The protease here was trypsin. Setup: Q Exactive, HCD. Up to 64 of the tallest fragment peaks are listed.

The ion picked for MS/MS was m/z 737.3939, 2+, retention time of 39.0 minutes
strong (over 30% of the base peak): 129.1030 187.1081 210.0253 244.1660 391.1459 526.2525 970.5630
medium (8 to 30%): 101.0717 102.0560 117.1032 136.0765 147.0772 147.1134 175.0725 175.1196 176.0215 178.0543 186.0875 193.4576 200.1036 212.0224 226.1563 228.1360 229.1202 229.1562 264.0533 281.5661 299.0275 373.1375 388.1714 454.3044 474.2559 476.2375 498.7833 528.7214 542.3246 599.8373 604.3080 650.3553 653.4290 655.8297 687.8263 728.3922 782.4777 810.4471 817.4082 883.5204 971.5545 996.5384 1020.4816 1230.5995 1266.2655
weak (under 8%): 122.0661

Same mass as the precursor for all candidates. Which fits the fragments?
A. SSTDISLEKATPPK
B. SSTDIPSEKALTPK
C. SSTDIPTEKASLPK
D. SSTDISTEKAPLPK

Answer D: SSTDISTEKAPLPK. b and y ion matches: 10 for A, 9 for B, 9 for C and 14 for D.

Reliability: 99%
Fragment assignments: imm E at 102.06 | y1-H2O at 129.10 | a2 at 147.08 | y1 at 147.11 | b2 at 175.07 | y2-H2O at 226.16 | internal DI at 229.12 | y2 at 244.17 | b4-H2O at 373.14 | b4 at 391.15 | y4 at 454.30 | y10 2+ at 542.32 | y11 2+ at 599.84 | y12 2+ at 650.36 | y6 at 653.43 | b13-NH3 2+ at 655.83 | precursor-H2O 2+ at 728.39 | y7 at 782.48 | y8 at 883.52 | y9 at 970.56 | b10 at 1020.48 | b12 at 1230.60